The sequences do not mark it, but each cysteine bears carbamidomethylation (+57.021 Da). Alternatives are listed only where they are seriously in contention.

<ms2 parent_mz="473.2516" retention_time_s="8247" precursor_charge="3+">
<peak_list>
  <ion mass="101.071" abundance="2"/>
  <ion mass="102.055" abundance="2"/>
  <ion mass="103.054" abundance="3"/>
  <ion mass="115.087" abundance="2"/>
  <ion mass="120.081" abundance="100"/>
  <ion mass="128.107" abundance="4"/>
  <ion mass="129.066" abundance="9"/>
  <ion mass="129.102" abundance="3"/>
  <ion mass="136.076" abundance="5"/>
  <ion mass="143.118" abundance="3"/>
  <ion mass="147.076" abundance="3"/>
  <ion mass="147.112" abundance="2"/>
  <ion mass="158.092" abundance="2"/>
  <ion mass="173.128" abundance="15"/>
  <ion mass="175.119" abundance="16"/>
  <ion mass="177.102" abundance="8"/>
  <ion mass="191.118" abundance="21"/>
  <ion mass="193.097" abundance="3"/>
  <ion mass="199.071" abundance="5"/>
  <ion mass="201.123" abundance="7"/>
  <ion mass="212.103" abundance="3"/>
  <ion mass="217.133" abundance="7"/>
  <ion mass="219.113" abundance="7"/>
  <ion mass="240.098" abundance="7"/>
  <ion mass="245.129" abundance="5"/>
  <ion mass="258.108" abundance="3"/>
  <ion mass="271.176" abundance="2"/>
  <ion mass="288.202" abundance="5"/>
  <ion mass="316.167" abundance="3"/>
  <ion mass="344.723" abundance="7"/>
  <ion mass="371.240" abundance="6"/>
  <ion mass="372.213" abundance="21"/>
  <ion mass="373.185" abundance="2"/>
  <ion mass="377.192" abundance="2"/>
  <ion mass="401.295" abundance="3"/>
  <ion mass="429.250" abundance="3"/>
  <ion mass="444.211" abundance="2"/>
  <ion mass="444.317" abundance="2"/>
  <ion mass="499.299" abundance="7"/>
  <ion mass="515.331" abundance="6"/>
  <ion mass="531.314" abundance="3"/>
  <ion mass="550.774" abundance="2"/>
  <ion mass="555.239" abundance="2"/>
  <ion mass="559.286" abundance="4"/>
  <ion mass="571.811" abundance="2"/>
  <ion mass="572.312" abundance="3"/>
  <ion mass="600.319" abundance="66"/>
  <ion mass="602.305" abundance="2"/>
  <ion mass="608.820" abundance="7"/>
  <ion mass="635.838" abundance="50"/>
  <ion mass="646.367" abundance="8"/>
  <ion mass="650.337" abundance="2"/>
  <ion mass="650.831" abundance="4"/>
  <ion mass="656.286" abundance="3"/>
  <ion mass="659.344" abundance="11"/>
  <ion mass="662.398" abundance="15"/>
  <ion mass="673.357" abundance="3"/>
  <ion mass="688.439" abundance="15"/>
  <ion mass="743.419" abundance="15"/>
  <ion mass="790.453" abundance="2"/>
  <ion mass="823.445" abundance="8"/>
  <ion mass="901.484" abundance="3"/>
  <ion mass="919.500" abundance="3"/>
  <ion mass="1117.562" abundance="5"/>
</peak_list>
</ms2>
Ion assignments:
m/z 175.119: y1 +R
m/z 288.202: y2 +I
m/z 823.445: y6
m/z 571.811: y8 2+ +YR
m/z 600.319: y9 2+ +G
m/z 635.838: y10 2+ +A
m/z 219.113: b2 +FA
m/z 158.092: y1-NH3
m/z 271.176: y2-NH3
m/z 191.118: a2
m/z 129.066: internal AG
m/z 373.185: internal PQF
m/z 377.192: internal GYR
m/z 101.071: imm(Q)
m/z 120.081: imm(F)
m/z 136.076: imm(Y)
m/z 572.312: y8 2+ M+1
First choice: FAGYRPQFYIR [near certain]
Mods: none
Monoisotopic mass: 1416.7303 Da
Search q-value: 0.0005
Cleavage: one end was not made by the enzyme

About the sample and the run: Experimental condition: organism: Synechococcus; treatment: cyanophage infection. Digest: trypsin. Recorded with HCD fragmentation (instrument: Q Exactive).